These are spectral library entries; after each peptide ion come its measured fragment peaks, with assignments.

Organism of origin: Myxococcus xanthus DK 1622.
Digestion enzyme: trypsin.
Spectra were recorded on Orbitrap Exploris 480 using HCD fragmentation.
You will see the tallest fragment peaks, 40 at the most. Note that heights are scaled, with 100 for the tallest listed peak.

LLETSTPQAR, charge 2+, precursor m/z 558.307
289.160	8	?
301.187	43	?
311.170	13	?
328.676	10	?
343.161	8	?
356.216	7	b3
360.198	9	?
368.192	12	?
402.239	12	?
405.208	9	?
435.703	9	?
443.230	12	?
471.273	33	y4
493.251	12	y9-NH3²⁺
515.258	13	?
516.290	22	?
517.287	7	?
518.291	14	?
540.284	12	?
541.235	10	?
549.787	18	p-NH3²⁺
550.271	13	?
572.314	14	y5
588.295	8	?
629.364	12	?
646.354	21	?
656.346	16	?
659.346	31	y6
675.336	15	?
743.418	27	?
760.395	64	y7
788.415	7	?
802.448	24	?
871.455	26	?
872.432	16	?
889.439	100	y8
932.467	9	?
942.492	13	?
966.505	12	?
1002.514	12	y9
Match confidence: 0.99

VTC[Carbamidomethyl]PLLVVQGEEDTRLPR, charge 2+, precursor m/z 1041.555
272.172	32	y2
298.140	15	?
325.187	15	?
343.145	16	b3-H2O
385.256	15	y3
428.254	13	?
446.208	86	?
503.227	68	?
642.408	100	y5
666.293	23	?
684.380	18	b6
750.381	12	?
757.434	14	y6
781.414	13	?
783.440	16	b7
829.361	30	?
852.980	12	y15-NH3²⁺
853.471	12	?
861.479	27	y15²⁺
863.460	17	?
864.495	13	b8-H2O
881.447	13	?
941.506	14	y16²⁺
1019.542	21	?
1020.035	36	?
1020.552	33	?
1023.510	17	?
1024.527	22	?
1032.549	29	p-H2O²⁺
1033.050	74	p-NH3²⁺
1033.528	45	?
1043.486	11	?
1072.548	13	y9
1183.575	14	y10-NH3
1282.661	18	y11-NH3
1299.660	11	y11
1381.711	15	y12-NH3
1382.732	14	?
1398.766	11	?
1440.704	16	b13
Match confidence: 0.99